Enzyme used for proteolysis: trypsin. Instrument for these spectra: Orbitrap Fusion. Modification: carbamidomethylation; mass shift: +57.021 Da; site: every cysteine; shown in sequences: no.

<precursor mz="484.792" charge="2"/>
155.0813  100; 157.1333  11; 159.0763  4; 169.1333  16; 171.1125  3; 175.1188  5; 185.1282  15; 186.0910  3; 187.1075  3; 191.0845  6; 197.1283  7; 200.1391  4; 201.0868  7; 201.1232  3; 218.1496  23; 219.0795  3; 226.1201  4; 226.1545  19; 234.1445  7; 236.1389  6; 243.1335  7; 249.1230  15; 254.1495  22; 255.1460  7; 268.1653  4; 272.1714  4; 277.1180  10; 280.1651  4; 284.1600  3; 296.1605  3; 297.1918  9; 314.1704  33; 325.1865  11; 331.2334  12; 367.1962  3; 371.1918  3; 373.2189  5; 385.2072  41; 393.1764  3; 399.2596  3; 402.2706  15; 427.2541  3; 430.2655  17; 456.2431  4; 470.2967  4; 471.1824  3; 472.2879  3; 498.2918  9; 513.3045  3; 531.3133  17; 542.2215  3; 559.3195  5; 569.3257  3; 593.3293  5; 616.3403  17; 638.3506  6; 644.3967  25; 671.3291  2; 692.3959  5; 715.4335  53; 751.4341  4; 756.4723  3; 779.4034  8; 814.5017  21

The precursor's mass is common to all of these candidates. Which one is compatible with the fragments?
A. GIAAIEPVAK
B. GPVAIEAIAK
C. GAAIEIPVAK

Which one? B, GPVAIEAIAK. The number of matched b and y ions is 3 for A, 12 for B and 2 for C.

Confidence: 99%
Ions assigned:
218.15  y2
331.23  y3
402.27  y4
531.31  y5
644.40  y6
715.43  y7
814.50  y8
155.08  b2
254.15  b3
325.19  b4
638.35  b7
751.43  b8
200.14  y2-H2O
201.12  y2-NH3
513.30  y5-H2O
236.14  b3-H2O
226.15  a3
297.19  a4
157.13  AI-CO internal
169.13  PV-CO internal
171.11  VA internal
185.13  AI internal
197.13  PV internal
201.09  EA internal
243.13  IE internal
268.17  PVA internal
296.16  AIE-H2O internal
314.17  AIE internal
385.21  AIEA internal
427.25  IEAI internal
Looks chimeric with: SASDAGALYGSVTPR (3+), giving b2 159.08, y1 175.12, y2 272.17, y3 373.22, y4 472.29, y5 559.32, y6 616.34, y7 779.40